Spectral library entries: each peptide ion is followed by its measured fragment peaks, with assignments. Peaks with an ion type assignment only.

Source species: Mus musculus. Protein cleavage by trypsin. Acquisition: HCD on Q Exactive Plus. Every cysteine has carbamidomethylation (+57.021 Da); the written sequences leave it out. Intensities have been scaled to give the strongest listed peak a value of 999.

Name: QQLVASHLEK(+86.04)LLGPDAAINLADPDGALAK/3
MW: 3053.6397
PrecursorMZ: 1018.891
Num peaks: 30
213.087 233 int PD
240.098 105 b2-NH3+
257.125 130 b2+
270.109 335 int GPD
284.124 245 int PDA
331.233 159 y3+
341.147 268 int GPDA
353.183 162 b3-NH3+
355.163 208 int PDAA
370.211 120 b3+
454.233 117 int PDGAL
459.294 262 y5+
525.269 152 int PDGALA
601.834 344 b10-H2O++
610.840 283 b10++
671.375 999 y7+
747.391 97 b7-NH3+
786.402 204 y8+
857.442 283 y9+
877.490 106 b8+
970.522 107 y10+
989.510 255 b9-NH3+
1006.543 258 b9+
1084.563 293 y11+
1197.649 166 y12+
1203.641 252 b10-NH3+
1220.659 199 b10+
1316.719 144 b11-NH3+
1333.745 191 b11+
1446.831 145 b12+
Conf.: 90%

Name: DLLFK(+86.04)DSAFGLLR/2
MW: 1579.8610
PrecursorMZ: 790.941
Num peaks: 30
120.081 260 imm(F)
175.120 210 y1+
201.124 731 a2+
227.176 23 int LL
229.119 844 b2+
233.166 110 int LF-CO
261.161 24 int LF
271.177 39 y2-NH3+
288.204 91 y2+
330.168 63 int K(+86.04)D
334.214 26 int FK(+86.04)-CO
342.203 283 b3+
362.210 69 int FK(+86.04)
458.308 146 y4+
475.294 27 int LFK(+86.04)
477.236 117 int FK(+86.04)D
588.351 29 y5-NH3+
590.322 31 int LFK(+86.04)D
605.379 155 y5+
676.417 134 y6+
763.449 649 y7+
860.465 56 y8-H2O+
861.455 44 y8-NH3+
878.476 999 y8+
1074.596 58 y9-H2O+
1092.608 695 y9+
1221.672 39 y10-H2O+
1222.655 27 y10-NH3+
1239.677 600 y10+
1352.762 84 y11+
Conf.: 90%

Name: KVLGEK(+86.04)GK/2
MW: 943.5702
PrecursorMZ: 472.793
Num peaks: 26
129.103 999 y1-H2O+
130.087 28 y1-NH3+
147.113 41 y1+
186.124 33 y2-H2O+
200.176 42 a2+
204.135 98 y2+
210.161 58 b2-H2O+
211.145 57 b2-NH3+
228.171 50 b2+
300.157 27 int LGE
323.243 31 b3-H2O+
383.193 53 int GEK(+86.04)-H2O
400.258 32 y3-H2O+
401.203 102 int GEK(+86.04)
418.267 297 y3+
458.226 28 int GEK(+86.04)G
464.284 36 precursor-NH3++
514.289 90 int LGEK(+86.04)
529.299 41 y4-H2O+
547.310 57 y4+
586.320 32 y5-H2O+
604.332 331 y5+
699.405 58 y6-H2O+
717.417 695 y6+
798.468 28 b7+
816.486 277 y7+
Conf.: 90%